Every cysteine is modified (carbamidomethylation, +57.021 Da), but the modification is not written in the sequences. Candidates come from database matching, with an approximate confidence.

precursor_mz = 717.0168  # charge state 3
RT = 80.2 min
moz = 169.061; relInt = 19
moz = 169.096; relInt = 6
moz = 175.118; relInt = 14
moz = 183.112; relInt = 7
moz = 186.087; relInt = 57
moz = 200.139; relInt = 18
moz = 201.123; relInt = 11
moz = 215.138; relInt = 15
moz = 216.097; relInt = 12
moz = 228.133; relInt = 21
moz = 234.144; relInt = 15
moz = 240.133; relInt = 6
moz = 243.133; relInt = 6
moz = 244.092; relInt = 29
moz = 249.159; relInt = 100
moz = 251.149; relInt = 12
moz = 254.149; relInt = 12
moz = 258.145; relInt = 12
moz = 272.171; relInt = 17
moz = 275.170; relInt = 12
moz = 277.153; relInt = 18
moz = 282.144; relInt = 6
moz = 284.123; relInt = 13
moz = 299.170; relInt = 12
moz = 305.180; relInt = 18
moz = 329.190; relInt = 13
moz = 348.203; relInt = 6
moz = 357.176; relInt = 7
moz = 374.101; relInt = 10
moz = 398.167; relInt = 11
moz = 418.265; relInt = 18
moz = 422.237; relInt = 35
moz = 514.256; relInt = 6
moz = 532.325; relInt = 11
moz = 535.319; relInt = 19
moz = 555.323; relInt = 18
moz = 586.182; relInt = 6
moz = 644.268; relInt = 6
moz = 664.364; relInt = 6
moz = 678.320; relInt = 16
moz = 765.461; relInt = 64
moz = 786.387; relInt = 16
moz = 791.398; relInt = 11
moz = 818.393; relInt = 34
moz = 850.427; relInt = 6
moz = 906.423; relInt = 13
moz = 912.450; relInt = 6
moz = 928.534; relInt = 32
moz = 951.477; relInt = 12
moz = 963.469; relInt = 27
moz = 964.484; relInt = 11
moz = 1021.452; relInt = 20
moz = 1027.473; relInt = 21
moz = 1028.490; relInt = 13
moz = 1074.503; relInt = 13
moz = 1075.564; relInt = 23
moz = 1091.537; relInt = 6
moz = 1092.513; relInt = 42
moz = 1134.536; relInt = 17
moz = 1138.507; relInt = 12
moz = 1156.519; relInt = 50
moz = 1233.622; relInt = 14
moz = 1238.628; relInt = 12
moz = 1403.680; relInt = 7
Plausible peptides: {"ANLNTPADNYM[Oxidation]YPLHLASK": 0.99}
Elemental formula: C95H145N25O30S | Backbone bonds with an ion: 10 of 18 | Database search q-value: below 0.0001 | Protein match: TRPA1 (MEDL_34026, A0A8S3SII9) | Organism: Mytilus edulis | Precursor neutral mass: 2148.029 Da | Order not fixed by the main ion series: A1-N2, N4-T5, P6-N9, M11-Y12, P13-L14, S18-K19
Annotation:
234.144 → y2
305.180 → y3
418.265 → y4
555.323 → y5
765.461 → y7
1075.564 → y9
1238.628 → y10
818.393 → y14²⁺
186.087 → b2
299.170 → b3
514.256 → b5
201.123 → y4-NH3²⁺
169.061 → b2-NH3
282.144 → b3-NH3
284.123 → internal PAD
348.203 → internal PLH
398.167 → internal PADN
532.325 → internal PLHLA

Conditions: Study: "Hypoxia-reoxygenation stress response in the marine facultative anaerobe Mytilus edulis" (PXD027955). Species: Mytilus edulis. Recorded for this sample: material: digestive gland mitochondria; extract: phosphoprotein enrichment; treatment: normoxic control. Digestion: trypsin. Instrument | Q Exactive.